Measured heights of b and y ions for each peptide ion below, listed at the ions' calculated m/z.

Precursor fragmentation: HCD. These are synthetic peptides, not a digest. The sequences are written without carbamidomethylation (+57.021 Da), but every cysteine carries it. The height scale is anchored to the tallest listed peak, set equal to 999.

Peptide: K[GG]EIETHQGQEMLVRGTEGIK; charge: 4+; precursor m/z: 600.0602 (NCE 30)
147.113 559 y1+
260.197 50 y2+
287.171 40 y8+++
317.218 140 y3+
372.188 140 b2+
426.714 80 b6++
485.272 60 b3+
490.743 180 b7++
515.940 70 y14+++
519.254 70 b8++
552.316 120 y10++
561.626 250 y15+++
583.283 50 b9++
595.309 420 y16+++
604.330 60 y6+
614.314 50 b4+
616.837 70 y11++
638.323 160 y17+++
647.805 50 b10++
676.018 999 y18+++
680.866 70 y12++
694.341 110 b17+++
709.377 869 y13++
713.348 500 b18+++
715.362 90 b5+
719.032 490 y19+++
773.406 460 y14++
841.936 120 y15++
852.421 100 b6+
892.460 80 y16++
956.981 110 y17++
1013.523 210 y18++
1041.008 80 b17++
1069.518 210 b18++

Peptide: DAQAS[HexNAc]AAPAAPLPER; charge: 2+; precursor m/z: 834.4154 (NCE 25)
315.130 140 b3+
386.167 150 b4+
401.214 120 y3+
611.351 190 y5+
682.388 70 y6+
753.425 30 y7+
850.478 999 y8+
921.515 350 y9+
992.552 180 y10+
1282.664 20 y11+

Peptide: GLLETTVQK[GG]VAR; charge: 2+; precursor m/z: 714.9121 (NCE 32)
171.113 230 b2+
175.119 120 y1+
246.156 170 y2+
284.197 270 b3+
345.224 120 y3+
407.748 30 y6++
413.239 70 b4+
458.272 30 y7++
508.796 80 y8++
514.287 40 b5+
573.317 40 y9++
587.362 250 y4+
615.335 20 b6+
629.859 70 y10++
686.401 20 y11++
714.403 80 b7+
715.421 729 y5+
814.489 490 y6+
842.462 20 b8+
915.537 649 y7+
1016.585 999 y8+
1084.600 30 b9+
1145.627 629 y9+
1258.711 130 y10+

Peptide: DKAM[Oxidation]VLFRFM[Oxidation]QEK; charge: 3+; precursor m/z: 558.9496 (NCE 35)
147.113 904 y1+
244.129 619 b2+
276.155 166 y2+
315.166 380 b3+
404.214 71 y3+
462.202 71 b4+
489.266 71 b8++
501.247 95 y7++
551.249 24 y4+
557.789 262 y8++
561.270 190 b5+
607.324 380 y9++
636.317 166 b10++
674.354 48 b6+
680.841 309 y10++
698.318 71 y5+
700.347 71 b11++
716.360 999 y11++
764.868 71 b12++
854.419 48 y6+
1001.487 95 y7+
1114.571 119 y8+
1213.640 48 y9+

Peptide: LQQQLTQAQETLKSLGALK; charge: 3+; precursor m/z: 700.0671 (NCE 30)
147.113 210 y1+
242.150 999 b2+
260.197 30 y2+
370.208 280 b3+
498.267 230 b4+
594.353 60 y11++
611.351 180 b5+
629.872 210 y12++
693.901 160 y13++
712.399 90 b6+
716.466 559 y7+
744.425 659 y14++
800.967 500 y15++
829.551 280 y8+
840.457 50 b7+
855.973 150 b15++
864.996 360 y16++
911.495 260 b8+
929.026 799 y17++
930.598 390 y9+
976.544 60 b18++
993.055 70 y18++
1059.641 360 y10+
1187.699 230 y11+
1258.737 250 y12+
1386.795 60 y13+
1487.843 70 y14+